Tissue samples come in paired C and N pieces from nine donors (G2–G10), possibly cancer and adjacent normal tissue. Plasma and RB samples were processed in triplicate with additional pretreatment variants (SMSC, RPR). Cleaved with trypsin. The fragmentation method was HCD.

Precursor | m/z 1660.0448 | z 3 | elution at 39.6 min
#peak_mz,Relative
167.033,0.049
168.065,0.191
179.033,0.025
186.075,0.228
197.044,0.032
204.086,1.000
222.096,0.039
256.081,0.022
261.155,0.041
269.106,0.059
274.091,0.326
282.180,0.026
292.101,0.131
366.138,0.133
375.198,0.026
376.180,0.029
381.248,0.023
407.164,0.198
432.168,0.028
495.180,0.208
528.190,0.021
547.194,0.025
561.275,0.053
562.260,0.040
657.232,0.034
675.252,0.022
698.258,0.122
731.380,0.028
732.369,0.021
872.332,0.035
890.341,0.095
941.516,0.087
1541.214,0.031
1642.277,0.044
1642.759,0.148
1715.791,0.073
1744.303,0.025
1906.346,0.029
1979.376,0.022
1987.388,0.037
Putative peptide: not identified